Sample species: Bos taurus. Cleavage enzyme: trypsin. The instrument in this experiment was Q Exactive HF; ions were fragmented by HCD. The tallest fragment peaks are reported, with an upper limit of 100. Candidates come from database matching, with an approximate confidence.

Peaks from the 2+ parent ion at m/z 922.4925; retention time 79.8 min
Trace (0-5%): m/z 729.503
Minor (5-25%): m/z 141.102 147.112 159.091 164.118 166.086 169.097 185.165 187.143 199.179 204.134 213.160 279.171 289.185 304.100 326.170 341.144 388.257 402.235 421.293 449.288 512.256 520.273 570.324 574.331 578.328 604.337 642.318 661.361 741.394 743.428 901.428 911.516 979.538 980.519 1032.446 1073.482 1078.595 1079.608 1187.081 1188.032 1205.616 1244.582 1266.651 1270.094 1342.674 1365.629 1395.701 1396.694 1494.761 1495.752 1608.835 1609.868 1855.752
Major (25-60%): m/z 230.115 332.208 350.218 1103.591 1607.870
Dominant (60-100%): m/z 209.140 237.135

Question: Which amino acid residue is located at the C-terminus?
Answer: Lysine, K.

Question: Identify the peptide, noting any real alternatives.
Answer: HVLVEYPMTLSWVAAK
Confidence: confident

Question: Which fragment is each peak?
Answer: 237.135 b2; 209.140 a2; 332.208 b3-H2O; 350.218 b3; 1103.591 y10; 1607.870 y14; 1608.835 b14-H2O; 578.328 b5; 741.394 b6; 449.288 b4; 159.091 imm(W); 1495.752 y13 isotope; 1266.651 y11; 147.112 y1; 1494.761 y13; 289.185 y3; 1395.701 y12; 213.160 int. VL; 388.257 y4; 574.331 y5; 661.361 y6; 185.165 int. VL-CO; 421.293 a4

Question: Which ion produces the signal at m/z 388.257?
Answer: The signal at m/z 388.257 corresponds to y4, namely the last 4 residues (VAAK), charge 1+.

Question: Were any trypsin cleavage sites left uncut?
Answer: No site was missed.

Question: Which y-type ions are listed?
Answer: y1, y3, y4, y5, y6, y10, y11, y12, y13 and y14.

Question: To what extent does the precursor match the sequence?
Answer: Theoretical m/z = 922.4924, thus error = +0.1 ppm.